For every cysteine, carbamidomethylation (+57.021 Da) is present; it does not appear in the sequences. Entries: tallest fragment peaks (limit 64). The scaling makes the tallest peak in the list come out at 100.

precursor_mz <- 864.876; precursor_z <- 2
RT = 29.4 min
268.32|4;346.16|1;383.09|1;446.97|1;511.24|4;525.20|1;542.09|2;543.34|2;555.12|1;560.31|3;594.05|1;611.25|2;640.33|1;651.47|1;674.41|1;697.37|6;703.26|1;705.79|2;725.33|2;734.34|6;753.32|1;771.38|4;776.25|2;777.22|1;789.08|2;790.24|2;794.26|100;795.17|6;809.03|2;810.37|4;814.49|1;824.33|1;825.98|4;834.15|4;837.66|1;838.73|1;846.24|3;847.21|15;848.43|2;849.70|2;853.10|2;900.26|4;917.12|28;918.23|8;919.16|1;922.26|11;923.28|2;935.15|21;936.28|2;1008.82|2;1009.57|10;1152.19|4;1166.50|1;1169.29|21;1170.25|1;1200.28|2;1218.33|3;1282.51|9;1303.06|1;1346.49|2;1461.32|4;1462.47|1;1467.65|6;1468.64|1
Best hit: TCGQICSGAPGEQDSR[Label:13C(6)]
Probability correct: 0.99
Modified residues: a heavy SILAC label on R16; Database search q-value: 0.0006; Protein: EMILIN-1 (Emilin1, Q99K41); Position in protein: 478-493
Ions assigned: 268.32: y2, 511.24: y4, 697.37: y6, 794.26: y7, 922.26: y9, 1009.57: y10, 1169.29: y11, 1282.51: y12, 1467.65: y14, 734.34: y14^2, 560.31: b5, 935.15: b9, 1218.33: b12, 1461.32: b14, 725.33: y14-H2O^2, 790.24: b7-NH3, 846.24: b8-H2O, 847.21: b8-NH3, 917.12: b9-H2O, 795.17: y7 M+1, 918.23: b9-H2O M+1, 923.28: y9 M+1, 936.28: b9 M+1, 1170.25: y11 M+1, 1462.47: b14 M+1, 1468.64: y14 M+1

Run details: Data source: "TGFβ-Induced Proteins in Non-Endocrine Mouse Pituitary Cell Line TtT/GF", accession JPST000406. Organism(s): Mus musculus. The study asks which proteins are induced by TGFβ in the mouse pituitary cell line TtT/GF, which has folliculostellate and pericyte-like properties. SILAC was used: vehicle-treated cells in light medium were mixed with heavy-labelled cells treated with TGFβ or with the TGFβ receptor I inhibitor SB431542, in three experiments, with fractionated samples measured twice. Recorded for this sample: strain: TtT/GF; material: cultured cells; silac mix: vehicle (light) and SB431542 TGFβ receptor I inhibitor (heavy); fraction: fraction 3. The protease used was trypsin. MS used: LTQ Orbitrap. Expect fragment mass errors of up to 0.5 m/z.